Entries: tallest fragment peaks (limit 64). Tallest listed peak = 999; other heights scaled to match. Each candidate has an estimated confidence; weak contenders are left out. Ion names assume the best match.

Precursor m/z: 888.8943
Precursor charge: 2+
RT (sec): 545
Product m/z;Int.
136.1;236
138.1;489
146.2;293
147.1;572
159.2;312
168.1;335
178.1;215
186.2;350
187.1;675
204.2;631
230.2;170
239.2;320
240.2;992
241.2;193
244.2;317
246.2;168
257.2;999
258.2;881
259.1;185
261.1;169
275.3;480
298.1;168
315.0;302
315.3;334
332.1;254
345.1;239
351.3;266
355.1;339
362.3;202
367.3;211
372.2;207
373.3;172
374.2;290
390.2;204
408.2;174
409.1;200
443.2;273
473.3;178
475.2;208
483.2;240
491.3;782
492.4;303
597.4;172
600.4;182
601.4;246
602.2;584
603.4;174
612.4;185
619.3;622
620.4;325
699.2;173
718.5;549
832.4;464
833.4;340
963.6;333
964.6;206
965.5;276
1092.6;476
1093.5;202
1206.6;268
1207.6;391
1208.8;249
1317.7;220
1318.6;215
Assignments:
147.1 → y1
159.2 → a2
187.1 → b2
257.2 → y2-H2O
275.3 → y2
298.1 → b3-NH3
315.3 → b3
372.2 → y3-H2O
390.2 → y3
443.2 → b4
473.3 → y4-H2O or y8-H2O²⁺
491.3 → y4
492.4 → y4+i
601.4 → y5-H2O
619.3 → y5
620.4 → y5+i
718.5 → y6
832.4 → y7
963.6 → y8
964.6 → y8+i
1092.6 → y9
1093.5 → y9+i
1206.6 → y10
1317.7 → y11-NH3
1318.6 → y11-NH3+i
First choice: GEQQQNEMNVQTDQK
ID confidence: 99%
Modifications: none
Formula: C69H113N23O30S
Mass error: -0.2 ppm
Bonds covered: 13 of 14
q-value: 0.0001
Source protein: peptidylprolyl isomerase (LOC725976, A0A7M7INY7)
Location: 229-243
Order taken from the database: G1-E2

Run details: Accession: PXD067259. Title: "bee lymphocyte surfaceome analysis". Source organism: Apis mellifera. The sample: material: hemocytes; extract: cell-surface tryptic shaving peptides. The digestion used trypsin. The instrument in this experiment was Orbitrap Exploris 240; ions were fragmented by HCD. Fragments were measured at unit resolution, so match them within 0.5 m/z.